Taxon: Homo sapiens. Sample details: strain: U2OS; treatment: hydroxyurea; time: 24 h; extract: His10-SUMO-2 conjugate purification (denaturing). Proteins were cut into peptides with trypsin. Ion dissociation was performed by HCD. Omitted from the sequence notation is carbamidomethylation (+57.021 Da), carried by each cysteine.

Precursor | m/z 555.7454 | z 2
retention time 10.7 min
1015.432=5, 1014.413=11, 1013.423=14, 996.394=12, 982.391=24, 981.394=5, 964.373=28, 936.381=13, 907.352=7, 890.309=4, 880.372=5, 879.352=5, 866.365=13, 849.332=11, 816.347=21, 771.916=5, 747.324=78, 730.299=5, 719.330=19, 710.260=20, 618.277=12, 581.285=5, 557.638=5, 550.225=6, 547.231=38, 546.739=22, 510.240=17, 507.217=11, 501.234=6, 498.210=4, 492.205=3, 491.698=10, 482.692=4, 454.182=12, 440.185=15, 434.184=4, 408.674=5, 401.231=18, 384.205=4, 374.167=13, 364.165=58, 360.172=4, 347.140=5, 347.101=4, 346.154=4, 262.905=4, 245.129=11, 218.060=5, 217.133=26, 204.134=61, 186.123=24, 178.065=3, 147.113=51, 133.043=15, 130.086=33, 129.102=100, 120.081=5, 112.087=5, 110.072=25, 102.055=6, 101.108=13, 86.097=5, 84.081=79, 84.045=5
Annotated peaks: {"84.045": "imm. E-18", "84.081": "imm. K-17", "101.108": "imm. K", "102.055": "imm. E", "112.087": "imm. R-17", "120.081": "imm. F", "129.102": "y1-18", "130.086": "y1-17", "133.043": "imm. C(cam)", "147.113": "y1", "186.123": "y2-18", "204.134": "y2", "217.133": "a2", "218.060": "int CG", "245.129": "b2", "346.154": "y3-18", "347.101": "int CGE", "347.140": "y3-17", "364.165": "y3", "374.167": "b6^2+", "384.205": "b3-17", "401.231": "b3", "454.182": "b7^2+", "482.692": "b8^2+", "498.210": "y8-18^2+", "507.217": "y8^2+", "546.739": "precursor-18^2+", "547.231": "precursor-17^2+", "550.225": "y5", "618.277": "b5", "710.260": "y6", "719.330": "a6", "730.299": "b6-17", "747.324": "b6", "849.332": "y7-17", "866.365": "y7", "907.352": "b7", "936.381": "a8", "964.373": "b8", "996.394": "y8-17", "1013.423": "y8"}
Putative IDs:
1. PFRCGECGK: firm
Modifications: only the fixed ones | Chemical formula: C45H71N15O14S2 | Matched intensity: 81% | Protein: Zinc finger protein 697 (ZNF697, Q5TEC3) | Species: Homo sapiens | Order not fixed by the main ion series: none